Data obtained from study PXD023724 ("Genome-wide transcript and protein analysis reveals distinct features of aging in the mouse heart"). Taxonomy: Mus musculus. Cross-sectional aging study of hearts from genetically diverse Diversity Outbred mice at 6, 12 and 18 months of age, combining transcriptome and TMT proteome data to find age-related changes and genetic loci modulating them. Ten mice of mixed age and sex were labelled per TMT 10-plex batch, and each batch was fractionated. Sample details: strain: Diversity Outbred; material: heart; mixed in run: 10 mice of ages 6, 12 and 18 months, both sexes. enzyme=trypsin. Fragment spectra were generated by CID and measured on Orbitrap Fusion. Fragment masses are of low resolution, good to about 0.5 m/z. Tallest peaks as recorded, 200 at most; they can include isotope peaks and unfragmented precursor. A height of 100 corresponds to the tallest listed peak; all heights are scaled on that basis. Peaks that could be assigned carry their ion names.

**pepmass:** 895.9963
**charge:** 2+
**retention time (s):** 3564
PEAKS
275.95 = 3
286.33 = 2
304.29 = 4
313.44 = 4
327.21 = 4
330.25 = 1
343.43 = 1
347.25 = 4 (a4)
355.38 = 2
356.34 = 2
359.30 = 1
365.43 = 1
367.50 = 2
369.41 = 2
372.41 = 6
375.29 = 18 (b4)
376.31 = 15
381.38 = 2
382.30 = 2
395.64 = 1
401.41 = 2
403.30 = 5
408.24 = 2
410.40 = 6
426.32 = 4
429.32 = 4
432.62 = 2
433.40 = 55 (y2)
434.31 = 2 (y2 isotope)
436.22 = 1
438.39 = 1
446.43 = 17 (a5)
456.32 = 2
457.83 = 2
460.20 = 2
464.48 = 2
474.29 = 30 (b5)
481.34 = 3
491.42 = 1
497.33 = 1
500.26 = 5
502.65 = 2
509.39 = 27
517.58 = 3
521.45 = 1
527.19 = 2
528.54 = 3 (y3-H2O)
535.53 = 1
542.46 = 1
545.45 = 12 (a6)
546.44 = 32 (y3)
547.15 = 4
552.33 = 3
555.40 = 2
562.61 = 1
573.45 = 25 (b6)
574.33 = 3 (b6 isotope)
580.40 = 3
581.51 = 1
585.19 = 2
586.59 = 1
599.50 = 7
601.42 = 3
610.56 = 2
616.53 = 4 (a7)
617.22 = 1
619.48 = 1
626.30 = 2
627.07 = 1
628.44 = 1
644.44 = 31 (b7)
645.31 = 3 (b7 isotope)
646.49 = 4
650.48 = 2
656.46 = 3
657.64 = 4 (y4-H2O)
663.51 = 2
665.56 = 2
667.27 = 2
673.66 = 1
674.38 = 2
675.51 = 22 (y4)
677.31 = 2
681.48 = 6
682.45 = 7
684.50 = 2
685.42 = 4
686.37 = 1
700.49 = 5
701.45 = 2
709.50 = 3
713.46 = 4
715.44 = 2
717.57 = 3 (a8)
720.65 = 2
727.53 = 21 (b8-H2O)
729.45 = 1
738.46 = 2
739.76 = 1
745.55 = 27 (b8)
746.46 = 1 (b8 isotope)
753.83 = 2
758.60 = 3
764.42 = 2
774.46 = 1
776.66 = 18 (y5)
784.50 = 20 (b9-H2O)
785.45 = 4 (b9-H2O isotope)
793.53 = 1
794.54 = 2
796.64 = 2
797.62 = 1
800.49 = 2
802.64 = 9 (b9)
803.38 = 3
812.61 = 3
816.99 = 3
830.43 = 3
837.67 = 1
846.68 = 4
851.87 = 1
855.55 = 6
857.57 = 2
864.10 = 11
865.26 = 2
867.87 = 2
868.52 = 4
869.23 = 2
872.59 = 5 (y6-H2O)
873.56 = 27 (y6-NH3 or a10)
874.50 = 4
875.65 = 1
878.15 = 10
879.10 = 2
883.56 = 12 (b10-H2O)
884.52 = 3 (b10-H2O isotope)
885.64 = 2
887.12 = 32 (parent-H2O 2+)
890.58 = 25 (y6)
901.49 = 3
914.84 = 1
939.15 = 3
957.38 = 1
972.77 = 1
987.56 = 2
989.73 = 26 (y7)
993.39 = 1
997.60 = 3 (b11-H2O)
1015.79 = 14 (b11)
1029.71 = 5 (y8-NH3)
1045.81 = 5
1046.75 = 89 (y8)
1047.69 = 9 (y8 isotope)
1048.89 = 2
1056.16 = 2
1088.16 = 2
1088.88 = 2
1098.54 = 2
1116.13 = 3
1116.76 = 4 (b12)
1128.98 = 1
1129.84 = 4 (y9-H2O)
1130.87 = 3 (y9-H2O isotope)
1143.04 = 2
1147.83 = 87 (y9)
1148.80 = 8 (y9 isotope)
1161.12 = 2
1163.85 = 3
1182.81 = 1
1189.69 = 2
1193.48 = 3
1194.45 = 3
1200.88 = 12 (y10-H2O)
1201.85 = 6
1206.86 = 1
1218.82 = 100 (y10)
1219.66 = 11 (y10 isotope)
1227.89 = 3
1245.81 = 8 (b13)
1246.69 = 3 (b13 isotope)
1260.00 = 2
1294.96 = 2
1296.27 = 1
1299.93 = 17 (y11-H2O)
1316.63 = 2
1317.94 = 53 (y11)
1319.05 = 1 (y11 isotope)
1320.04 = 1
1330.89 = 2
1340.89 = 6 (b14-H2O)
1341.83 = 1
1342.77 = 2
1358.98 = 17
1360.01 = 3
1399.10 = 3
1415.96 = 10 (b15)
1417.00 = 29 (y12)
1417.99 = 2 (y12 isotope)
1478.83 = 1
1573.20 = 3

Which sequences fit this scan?
- AM(+15.99)GVVVATGVNTEIGK(+229.16): 99%